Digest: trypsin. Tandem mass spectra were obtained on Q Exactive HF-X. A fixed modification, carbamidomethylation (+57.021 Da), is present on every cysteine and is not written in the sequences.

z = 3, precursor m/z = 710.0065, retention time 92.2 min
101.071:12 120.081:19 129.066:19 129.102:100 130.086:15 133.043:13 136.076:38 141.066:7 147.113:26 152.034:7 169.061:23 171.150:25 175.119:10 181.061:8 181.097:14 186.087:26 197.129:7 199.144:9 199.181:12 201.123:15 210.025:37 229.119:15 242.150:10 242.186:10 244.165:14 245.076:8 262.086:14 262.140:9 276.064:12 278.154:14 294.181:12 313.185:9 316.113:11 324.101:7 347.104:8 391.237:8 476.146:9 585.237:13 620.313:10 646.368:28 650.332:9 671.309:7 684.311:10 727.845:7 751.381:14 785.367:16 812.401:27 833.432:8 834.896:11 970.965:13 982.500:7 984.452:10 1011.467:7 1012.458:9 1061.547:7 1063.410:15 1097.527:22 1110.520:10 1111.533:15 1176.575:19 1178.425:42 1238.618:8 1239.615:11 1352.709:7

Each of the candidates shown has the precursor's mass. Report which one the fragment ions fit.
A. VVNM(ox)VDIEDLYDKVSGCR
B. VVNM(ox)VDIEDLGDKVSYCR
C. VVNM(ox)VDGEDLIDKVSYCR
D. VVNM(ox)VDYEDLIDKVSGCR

Choose B, VVNM(ox)VDIEDLGDKVSYCR. Tally of matched b and y ions: 9 for A, 12 for B, 9 for C and 6 for D.

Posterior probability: 0.99
Annotation:
m/z 175.119: y1
m/z 585.237: y4
m/z 684.311: y5
m/z 812.401: y6
m/z 984.452: y8
m/z 1097.527: y9
m/z 671.309: y11^2
m/z 727.845: y12^2
m/z 785.367: y13^2
m/z 834.896: y14^2
m/z 199.144: b2
m/z 313.185: b3
m/z 171.150: a2
m/z 133.043: C(cam) immonium
m/z 136.076: Y immonium